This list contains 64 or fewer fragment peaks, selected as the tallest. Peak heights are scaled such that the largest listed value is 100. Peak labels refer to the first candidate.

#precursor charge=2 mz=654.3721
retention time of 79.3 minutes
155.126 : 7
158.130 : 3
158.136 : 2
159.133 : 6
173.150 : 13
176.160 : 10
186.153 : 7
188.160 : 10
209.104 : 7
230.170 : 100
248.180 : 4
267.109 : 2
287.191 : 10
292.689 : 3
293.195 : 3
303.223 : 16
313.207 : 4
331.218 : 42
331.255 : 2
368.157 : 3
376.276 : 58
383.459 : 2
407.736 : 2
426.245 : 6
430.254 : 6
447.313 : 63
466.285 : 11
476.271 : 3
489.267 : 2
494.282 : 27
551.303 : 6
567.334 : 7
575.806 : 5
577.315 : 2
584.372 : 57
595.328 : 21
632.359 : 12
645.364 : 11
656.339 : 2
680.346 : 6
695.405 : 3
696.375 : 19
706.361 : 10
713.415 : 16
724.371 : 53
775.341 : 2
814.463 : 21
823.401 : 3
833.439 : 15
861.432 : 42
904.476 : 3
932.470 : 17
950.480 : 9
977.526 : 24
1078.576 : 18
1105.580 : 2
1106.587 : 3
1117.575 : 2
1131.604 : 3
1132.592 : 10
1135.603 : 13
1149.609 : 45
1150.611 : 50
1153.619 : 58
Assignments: 376.276 (y1 +K[TMT6plex]); 447.313 (y2 +A); 584.372 (y3 +H); 713.415 (y4 +E); 814.463 (y5 +T); 407.736 (y5^2); 977.526 (y6 +Y); 489.267 (y6^2); 331.218 (b1 +[TMT6plex]-T); 494.282 (b2 +Y); 595.328 (b3 +T); 724.371 (b4 +E); 861.432 (b5 +H); 932.470 (b6 +A); 695.405 (y4-H2O); 476.271 (b2-H2O); 577.315 (b3-H2O); 706.361 (b4-H2O); 303.223 (a1); 466.285 (a2); 567.334 (a3); 696.375 (a4); 833.439 (a5); 904.476 (a6); 645.364 (precursor-H2O^2); 209.104 (HA internal); 267.109 (EH internal); 368.157 (TEH internal); 230.170 (tag ion)
Best candidate: [TMT6plex]-TYTEHAK[TMT6plex]
Match probability: 0.99
PTMs: a TMT 6/10/11-plex tag on the N-terminus and a TMT 6/10/11-plex tag on K7 | Precursor error: +0.7 ppm | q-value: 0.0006 | Measured neutral mass: 1306.730 Da | Termini: one end was not made by the enzyme | Order not shown by the fragments: none

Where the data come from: Species: Homo sapiens. Experimental condition: material: lung tissue; clinical group: never-smoker lung adenocarcinoma without EGFR or ALK alteration; extract: tryptic peptides, high-pH reversed-phase fraction, global proteome; fraction: 14. Peptides were generated by digestion with trypsin. Acquisition: HCD on Q Exactive.